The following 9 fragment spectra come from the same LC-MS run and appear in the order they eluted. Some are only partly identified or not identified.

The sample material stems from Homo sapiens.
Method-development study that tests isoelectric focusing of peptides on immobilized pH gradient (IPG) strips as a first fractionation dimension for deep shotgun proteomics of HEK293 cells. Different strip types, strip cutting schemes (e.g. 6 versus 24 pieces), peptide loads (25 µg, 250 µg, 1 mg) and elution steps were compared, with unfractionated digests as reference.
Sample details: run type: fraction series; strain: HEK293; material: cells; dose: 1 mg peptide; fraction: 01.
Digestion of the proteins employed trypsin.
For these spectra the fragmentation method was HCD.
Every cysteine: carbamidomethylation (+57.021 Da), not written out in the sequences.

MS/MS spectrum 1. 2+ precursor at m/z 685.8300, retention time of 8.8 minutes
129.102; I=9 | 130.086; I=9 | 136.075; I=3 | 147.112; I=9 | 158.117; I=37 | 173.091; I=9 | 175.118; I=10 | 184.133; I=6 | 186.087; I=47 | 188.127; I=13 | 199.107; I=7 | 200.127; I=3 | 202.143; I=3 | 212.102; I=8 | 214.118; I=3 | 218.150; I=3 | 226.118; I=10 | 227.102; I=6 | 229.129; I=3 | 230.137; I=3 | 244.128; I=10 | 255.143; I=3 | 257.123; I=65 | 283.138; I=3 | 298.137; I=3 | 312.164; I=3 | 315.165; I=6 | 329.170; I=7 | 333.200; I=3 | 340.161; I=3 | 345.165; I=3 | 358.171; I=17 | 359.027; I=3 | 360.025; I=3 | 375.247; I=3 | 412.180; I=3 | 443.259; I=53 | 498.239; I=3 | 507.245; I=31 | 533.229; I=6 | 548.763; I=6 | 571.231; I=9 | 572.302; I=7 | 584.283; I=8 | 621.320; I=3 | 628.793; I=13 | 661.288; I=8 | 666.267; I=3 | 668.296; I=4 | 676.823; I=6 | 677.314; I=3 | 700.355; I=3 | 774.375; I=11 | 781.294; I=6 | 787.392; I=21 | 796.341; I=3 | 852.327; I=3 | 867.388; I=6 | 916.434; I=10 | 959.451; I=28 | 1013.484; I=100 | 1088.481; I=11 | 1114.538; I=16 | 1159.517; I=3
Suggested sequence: [Carbamyl]-AAATPESQEPQAK (prob. 99%)
PTMs: carbamylation on the N-terminus | Observed mass: 1369.645 Da
Identified fragments: 129.102 is y1-H2O+, 130.086 is y1-NH3+, 147.112 is y1+, 173.091 is internal-AT, 186.087 is b2+, 199.107 is internal-TP, 218.150 is y2+, 226.118 is internal-PQ, 227.102 is internal-PE, 229.129 is a3+, 244.128 is internal-AAT, 257.123 is b3+, 340.161 is b4-H2O+, 358.171 is b4+, 443.259 is y4+, 498.239 is y9-H2O++, 507.245 is y9++, 548.763 is y10-H2O++, 571.231 is internal-PESQE, 572.302 is y5+, 584.283 is y11-H2O++, 676.823 is precursor-H2O++, 677.314 is precursor-NH3++, 700.355 is y6+, 787.392 is y7+, 916.434 is y8+, 1013.484 is y9+, 1114.538 is y10+

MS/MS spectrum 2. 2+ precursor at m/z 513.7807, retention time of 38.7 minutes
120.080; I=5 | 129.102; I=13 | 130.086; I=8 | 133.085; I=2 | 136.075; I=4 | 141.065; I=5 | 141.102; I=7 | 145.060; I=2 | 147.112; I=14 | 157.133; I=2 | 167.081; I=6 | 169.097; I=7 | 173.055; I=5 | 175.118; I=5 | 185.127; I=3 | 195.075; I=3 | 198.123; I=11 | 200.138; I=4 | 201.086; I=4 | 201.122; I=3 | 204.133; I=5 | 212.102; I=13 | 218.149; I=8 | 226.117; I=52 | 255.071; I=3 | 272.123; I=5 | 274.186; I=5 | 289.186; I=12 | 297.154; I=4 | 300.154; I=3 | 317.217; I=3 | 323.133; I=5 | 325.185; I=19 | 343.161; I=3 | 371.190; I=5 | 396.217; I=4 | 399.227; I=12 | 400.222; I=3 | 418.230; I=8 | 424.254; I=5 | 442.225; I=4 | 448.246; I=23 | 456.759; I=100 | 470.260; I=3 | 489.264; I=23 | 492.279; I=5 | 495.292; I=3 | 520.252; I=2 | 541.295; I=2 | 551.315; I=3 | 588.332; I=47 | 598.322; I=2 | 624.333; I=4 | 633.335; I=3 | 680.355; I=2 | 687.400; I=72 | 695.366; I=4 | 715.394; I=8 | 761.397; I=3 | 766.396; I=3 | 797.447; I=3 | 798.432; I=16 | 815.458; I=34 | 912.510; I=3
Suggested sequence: [Carbamyl]-APQVVAEAAK (prob. 99%)
PTMs: carbamylation on the N-terminus | Observed mass: 1025.547 Da
Identified fragments: 129.102 is y1-H2O+, 130.086 is y1-NH3+, 147.112 is y1+, 198.123 is internal-PQ-CO, 200.138 is y2-H2O+, 201.086 is internal-AE, 201.122 is y2-NH3+, 212.102 is b2+, 218.149 is y2+, 226.117 is internal-PQ, 272.123 is internal-AEA, 289.186 is y3+, 300.154 is internal-VAE, 323.133 is b3-NH3+, 325.185 is internal-PQV, 343.161 is internal-AEAA, 371.190 is internal-VAEA, 399.227 is y8-H2O++, 418.230 is y4+, 424.254 is internal-PQVV, 448.246 is y9-NH3++, 456.759 is y9++, 489.264 is y5+, 495.292 is internal-PQVVA, 588.332 is y6+, 624.333 is internal-PQVVAE, 687.400 is y7+, 797.447 is y8-H2O+, 798.432 is y8-NH3+, 815.458 is y8+, 912.510 is y9+

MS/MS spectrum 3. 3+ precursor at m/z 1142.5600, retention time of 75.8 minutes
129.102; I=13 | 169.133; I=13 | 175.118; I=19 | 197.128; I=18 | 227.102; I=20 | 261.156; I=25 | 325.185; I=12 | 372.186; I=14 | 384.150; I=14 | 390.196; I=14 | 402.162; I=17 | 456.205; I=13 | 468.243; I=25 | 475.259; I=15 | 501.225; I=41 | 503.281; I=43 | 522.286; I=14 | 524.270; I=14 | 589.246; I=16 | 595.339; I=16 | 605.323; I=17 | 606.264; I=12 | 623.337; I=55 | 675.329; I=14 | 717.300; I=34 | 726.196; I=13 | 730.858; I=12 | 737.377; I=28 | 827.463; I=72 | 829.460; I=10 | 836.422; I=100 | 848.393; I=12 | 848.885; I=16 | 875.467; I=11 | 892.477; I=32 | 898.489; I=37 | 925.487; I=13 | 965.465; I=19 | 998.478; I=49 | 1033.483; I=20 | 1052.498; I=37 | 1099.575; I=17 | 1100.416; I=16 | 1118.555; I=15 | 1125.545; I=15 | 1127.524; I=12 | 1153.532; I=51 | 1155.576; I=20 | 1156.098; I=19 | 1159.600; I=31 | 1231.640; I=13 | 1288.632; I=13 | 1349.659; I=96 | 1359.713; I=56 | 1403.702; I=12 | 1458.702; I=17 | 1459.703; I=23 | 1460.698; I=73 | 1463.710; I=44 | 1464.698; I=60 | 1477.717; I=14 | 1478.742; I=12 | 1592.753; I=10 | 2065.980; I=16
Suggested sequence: TPEPVVPTAPELQPSTSTDQPVTSEPTYQATR selected as M+1 (prob. 90%)
PTMs: none | Observed mass: 3424.658 Da (M+1 peak)
Identified fragments: 169.133 is internal-PV-CO, 175.118 is y1+, 197.128 is internal-PV, 227.102 is internal-PE, 325.185 is internal-QPV, 468.243 is internal-PELQ, 475.259 is y4+, 522.286 is internal-PEPVV, 524.270 is b5+, 589.246 is internal-PSTSTD, 595.339 is a6+, 605.323 is b6-H2O+, 623.337 is b6+, 675.329 is y12++, 730.858 is y13-NH3++, 836.422 is y7+, 892.477 is b9+, 965.465 is y8+, 1033.483 is y19++, 1052.498 is y9+, 1118.555 is b11+, 1153.532 is y10+, 1231.640 is b12+, 1349.659 is y12+, 1359.713 is b13+, 1459.703 is y13-H2O+, 1460.698 is y13-NH3+, 1477.717 is y13+, 1592.753 is y14+, 2065.980 is y19+

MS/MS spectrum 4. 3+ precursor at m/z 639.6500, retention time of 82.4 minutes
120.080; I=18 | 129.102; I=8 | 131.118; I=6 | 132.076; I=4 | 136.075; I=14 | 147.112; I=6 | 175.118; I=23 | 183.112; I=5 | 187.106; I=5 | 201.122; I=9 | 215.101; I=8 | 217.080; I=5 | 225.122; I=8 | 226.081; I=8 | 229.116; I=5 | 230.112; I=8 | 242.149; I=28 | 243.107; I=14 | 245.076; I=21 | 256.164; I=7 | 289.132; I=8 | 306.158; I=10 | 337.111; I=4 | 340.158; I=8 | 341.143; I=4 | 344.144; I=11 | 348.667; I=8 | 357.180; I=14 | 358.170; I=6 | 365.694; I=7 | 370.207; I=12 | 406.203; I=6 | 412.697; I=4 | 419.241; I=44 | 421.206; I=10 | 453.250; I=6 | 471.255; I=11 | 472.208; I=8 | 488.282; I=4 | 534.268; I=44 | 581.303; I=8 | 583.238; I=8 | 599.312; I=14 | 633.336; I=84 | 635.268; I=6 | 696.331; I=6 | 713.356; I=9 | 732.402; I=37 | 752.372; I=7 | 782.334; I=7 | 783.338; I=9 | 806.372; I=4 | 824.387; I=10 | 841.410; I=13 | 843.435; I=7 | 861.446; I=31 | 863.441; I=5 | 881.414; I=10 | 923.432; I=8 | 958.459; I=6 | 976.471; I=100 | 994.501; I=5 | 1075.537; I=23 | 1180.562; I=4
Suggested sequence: LQQTQNQVDEVVDIMR selected as M+1 (prob. 90%)
PTMs: none | Observed mass: 1915.928 Da (M+1 peak)
Identified fragments: 175.118 is y1+, 187.106 is internal-VD-CO, 201.122 is internal-EV-CO, 215.101 is internal-VD, 217.080 is internal-DE-CO, 225.122 is b2-NH3+, 229.116 is internal-EV, 230.112 is internal-QT, 242.149 is b2+, 243.107 is internal-QN, 245.076 is internal-DE, 289.132 is y2-NH3+, 306.158 is y2+, 340.158 is internal-QQT-H2O, 344.144 is internal-VDE, 358.170 is internal-QQT, 370.207 is b3+, 419.241 is y3+, 471.255 is b4+, 534.268 is y4+, 581.303 is b5-H2O+, 599.312 is b5+, 633.336 is y5+, 696.331 is b6-NH3+, 713.356 is b6+, 732.402 is y6+, 824.387 is b7-NH3+, 841.410 is b7+, 843.435 is y7-H2O+, 861.446 is y7+, 958.459 is y8-H2O+, 976.471 is y8+, 1075.537 is y9+

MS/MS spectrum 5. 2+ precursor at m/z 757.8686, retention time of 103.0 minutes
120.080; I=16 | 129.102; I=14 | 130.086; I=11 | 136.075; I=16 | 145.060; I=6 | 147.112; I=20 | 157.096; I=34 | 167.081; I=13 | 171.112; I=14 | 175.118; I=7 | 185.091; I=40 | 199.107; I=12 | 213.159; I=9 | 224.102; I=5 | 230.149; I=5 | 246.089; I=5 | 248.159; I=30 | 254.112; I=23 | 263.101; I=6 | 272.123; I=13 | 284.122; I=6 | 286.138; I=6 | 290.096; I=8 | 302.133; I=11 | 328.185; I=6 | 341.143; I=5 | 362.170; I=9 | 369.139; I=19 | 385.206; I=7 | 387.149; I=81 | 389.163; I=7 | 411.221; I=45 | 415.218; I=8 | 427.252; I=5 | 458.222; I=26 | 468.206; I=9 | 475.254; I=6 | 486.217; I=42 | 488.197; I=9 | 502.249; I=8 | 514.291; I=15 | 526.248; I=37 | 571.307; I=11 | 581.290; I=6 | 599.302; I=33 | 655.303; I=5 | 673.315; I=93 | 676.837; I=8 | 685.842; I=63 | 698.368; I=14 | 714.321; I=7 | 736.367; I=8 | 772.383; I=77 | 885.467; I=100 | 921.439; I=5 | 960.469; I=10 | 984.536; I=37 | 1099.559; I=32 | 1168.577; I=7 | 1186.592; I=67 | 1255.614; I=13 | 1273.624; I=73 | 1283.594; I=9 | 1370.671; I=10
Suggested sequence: [Carbamyl]-TPSSDVLVFDYTK (prob. 99%)
PTMs: carbamylation on the N-terminus | Observed mass: 1513.723 Da
Identified fragments: 120.080 is imm(F), 129.102 is y1-H2O+, 130.086 is y1-NH3+, 136.075 is imm(Y), 145.060 is b1+, 147.112 is y1+, 157.096 is internal-PS-CO, 167.081 is internal-PS-H2O, 185.091 is internal-PS, 213.159 is internal-VL, 224.102 is b2-H2O+, 230.149 is y2-H2O+, 248.159 is y2+, 254.112 is internal-PSS-H2O, 263.101 is internal-FD, 272.123 is internal-PSS, 284.122 is internal-SDV-H2O, 290.096 is internal-SSD, 302.133 is internal-SDV, 328.185 is internal-DVL, 362.170 is internal-VFD, 387.149 is internal-PSSD, 389.163 is internal-SSDV, 411.221 is y3+, 415.218 is internal-SDVL, 427.252 is internal-DVLV, 475.254 is internal-LVFD, 486.217 is internal-PSSDV, 526.248 is y4+, 599.302 is internal-PSSDVL, 655.303 is y5-H2O+, 673.315 is y5+, 676.837 is y12-H2O++, 685.842 is y12++, 772.383 is y6+, 885.467 is y7+, 984.536 is y8+, 1099.559 is y9+, 1168.577 is y10-H2O+, 1186.592 is y10+, 1255.614 is y11-H2O+, 1273.624 is y11+, 1370.671 is y12+

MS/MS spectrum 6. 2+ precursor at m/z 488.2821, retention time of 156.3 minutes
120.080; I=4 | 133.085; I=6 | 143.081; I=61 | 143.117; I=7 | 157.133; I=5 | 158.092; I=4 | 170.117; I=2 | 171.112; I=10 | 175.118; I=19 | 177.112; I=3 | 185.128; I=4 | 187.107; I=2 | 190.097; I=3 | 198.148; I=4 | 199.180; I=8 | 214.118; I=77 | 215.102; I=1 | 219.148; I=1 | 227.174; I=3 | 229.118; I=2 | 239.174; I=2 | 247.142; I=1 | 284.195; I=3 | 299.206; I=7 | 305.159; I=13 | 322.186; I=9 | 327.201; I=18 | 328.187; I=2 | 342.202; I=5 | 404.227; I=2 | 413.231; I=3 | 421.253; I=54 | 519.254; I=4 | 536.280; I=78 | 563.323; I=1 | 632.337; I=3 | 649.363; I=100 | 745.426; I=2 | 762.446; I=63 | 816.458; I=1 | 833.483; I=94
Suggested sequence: [Carbamyl]-VALLDVFR (prob. 99%)
PTMs: carbamylation on the N-terminus | Observed mass: 974.550 Da
Identified fragments: 120.080 is imm(F), 143.081 is b1+, 157.133 is internal-AL-CO, 158.092 is y1-NH3+, 175.118 is y1+, 185.128 is internal-AL, 187.107 is internal-DV-CO, 199.180 is internal-LL-CO, 214.118 is b2+, 215.102 is internal-DV, 219.148 is internal-VF-CO, 227.174 is internal-LL, 229.118 is internal-LD, 247.142 is internal-VF, 299.206 is a3+, 305.159 is y2-NH3+, 322.186 is y2+, 327.201 is b3+, 328.187 is internal-LDV, 342.202 is internal-LLD, 404.227 is y3-NH3+, 421.253 is y3+, 519.254 is y4-NH3+, 536.280 is y4+, 632.337 is y5-NH3+, 649.363 is y5+, 745.426 is y6-NH3+, 762.446 is y6+, 816.458 is y7-NH3+, 833.483 is y7+

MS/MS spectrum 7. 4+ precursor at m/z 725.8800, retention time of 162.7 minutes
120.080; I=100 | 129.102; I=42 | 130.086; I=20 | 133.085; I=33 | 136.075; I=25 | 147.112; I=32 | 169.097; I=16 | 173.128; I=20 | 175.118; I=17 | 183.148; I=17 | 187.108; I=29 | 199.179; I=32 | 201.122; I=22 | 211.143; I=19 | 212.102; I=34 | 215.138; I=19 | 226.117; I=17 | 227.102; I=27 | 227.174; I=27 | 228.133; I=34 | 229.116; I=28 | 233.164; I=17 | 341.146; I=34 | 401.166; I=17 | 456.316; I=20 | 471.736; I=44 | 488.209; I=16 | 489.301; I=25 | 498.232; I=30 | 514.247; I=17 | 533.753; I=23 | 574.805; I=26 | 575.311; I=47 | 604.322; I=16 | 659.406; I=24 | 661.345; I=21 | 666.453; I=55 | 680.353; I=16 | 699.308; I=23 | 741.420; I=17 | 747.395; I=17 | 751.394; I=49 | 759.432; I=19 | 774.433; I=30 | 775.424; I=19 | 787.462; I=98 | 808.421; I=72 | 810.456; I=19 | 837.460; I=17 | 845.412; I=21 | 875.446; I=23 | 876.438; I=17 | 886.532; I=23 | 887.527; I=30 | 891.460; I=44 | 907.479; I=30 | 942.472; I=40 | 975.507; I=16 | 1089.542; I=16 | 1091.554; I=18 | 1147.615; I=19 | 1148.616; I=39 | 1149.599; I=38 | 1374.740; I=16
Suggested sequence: LLGFGSALLDNVDPNPEN[Deamidated]FVGAGIIQTK (prob. 60%); LLGFGSALLDNVDPNPENFVGAGIIQTK selected as M+1 (prob. 10%); LLGFGSALLDN[Deamidated]VDPNPENFVGAGIIQTK (prob. 10%); LLGFGSALLDNVDPN[Deamidated]PENFVGAGIIQTK (prob. 5%)
Observed mass: 2899.491 Da
Identified fragments (top candidate): 120.080 is imm(F), 129.102 is y1-H2O+, 130.086 is y1-NH3+, 147.112 is y1+, 199.179 is a2+, 227.174 is b2+, 228.133 is internal-VGA, 341.146 is internal-NPE, 489.301 is y4+, 575.311 is b6+, 659.406 is y6+, 741.420 is b8-H2O+, 759.432 is b8+, 787.462 is y8+, 886.532 is y9+, 891.460 is y17-H2O++, 1148.616 is y11+

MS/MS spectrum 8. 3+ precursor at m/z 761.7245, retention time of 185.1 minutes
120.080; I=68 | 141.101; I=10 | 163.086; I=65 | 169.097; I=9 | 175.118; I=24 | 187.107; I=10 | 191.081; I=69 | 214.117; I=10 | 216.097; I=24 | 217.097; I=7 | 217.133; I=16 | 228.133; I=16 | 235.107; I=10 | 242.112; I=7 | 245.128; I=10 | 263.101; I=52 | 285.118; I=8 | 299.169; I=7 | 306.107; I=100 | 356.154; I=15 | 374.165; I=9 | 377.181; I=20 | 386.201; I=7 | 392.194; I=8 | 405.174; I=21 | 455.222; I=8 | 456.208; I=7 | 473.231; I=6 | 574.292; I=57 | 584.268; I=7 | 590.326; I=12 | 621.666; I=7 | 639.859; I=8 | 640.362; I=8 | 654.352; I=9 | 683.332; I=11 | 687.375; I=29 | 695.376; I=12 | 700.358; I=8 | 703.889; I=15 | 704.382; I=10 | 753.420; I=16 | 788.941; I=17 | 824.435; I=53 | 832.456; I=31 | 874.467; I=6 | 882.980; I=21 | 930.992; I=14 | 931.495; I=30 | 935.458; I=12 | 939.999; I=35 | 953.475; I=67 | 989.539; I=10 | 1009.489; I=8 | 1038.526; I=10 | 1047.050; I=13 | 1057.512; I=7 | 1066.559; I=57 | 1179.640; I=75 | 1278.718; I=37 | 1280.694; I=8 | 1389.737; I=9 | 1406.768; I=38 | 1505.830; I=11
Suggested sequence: [Carbamyl]-FDVNTSAVQVLIEHIGNLDR (prob. 99%)
PTMs: carbamylation on the N-terminus | Observed mass: 2282.152 Da
Identified fragments: 120.080 is imm(F), 163.086 is a1+, 175.118 is y1+, 191.081 is b1+, 214.117 is internal-VN, 216.097 is internal-NT, 228.133 is internal-VQ, 299.169 is internal-AVQ, 306.107 is b2+, 374.165 is internal-NTSA, 377.181 is a3+, 386.201 is y3-NH3+, 405.174 is b3+, 574.292 is y5+, 590.326 is y10++, 639.859 is y11++, 640.362 is y11++ iso1, 687.375 is y6+, 695.376 is y12-NH3++, 703.889 is y12++, 753.420 is y13++, 788.941 is y14++, 824.435 is y7+, 832.456 is y15++, 874.467 is y16-NH3++, 882.980 is y16++, 930.992 is y17-H2O++, 931.495 is y17-NH3++, 935.458 is y8-H2O+, 939.999 is y17++, 953.475 is y8+, 989.539 is y18++, 1038.526 is y19-NH3++, 1047.050 is y19++, 1066.559 is y9+, 1179.640 is y10+, 1278.718 is y11+, 1389.737 is y12-NH3+, 1406.768 is y12+, 1505.830 is y13+

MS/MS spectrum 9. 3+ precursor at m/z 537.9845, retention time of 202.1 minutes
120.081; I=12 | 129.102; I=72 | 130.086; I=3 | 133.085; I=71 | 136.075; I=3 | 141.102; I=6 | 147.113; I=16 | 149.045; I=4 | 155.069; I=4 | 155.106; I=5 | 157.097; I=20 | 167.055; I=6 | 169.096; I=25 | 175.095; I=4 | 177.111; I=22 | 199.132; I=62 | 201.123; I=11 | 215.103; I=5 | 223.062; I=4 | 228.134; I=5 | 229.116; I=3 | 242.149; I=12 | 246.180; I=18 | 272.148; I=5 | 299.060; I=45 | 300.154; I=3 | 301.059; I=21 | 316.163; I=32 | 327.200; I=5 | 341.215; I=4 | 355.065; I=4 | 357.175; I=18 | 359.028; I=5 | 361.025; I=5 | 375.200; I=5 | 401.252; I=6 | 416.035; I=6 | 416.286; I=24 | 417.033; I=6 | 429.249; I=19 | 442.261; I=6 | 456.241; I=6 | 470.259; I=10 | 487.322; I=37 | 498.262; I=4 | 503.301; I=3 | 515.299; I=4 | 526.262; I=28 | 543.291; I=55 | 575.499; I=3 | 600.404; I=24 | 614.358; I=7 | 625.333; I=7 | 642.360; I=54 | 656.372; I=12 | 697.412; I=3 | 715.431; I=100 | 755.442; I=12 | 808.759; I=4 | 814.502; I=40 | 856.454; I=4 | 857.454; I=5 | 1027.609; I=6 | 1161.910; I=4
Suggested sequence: [Carbamyl]-IPAFLNVVDIAGLVK (prob. 98%)
PTMs: carbamylation on the N-terminus | Observed mass: 1610.932 Da
Identified fragments: 120.081 is imm(F), 129.102 is a1+, 130.086 is y1-NH3+, 147.113 is y1+, 157.097 is b1+, 242.149 is internal-IAG, 246.180 is y2+, 300.154 is internal-DIA, 316.163 is internal-PAF, 327.200 is internal-LNV, 341.215 is internal-AGLV, 357.175 is internal-DIAG, 375.200 is internal-FLN, 416.286 is y4+, 429.249 is internal-PAFL, 487.322 is y5+, 543.291 is internal-PAFLN, 600.404 is y6+, 642.360 is internal-PAFLNV, 697.412 is y7-H2O+, 715.431 is y7+, 814.502 is y8+, 1027.609 is y10+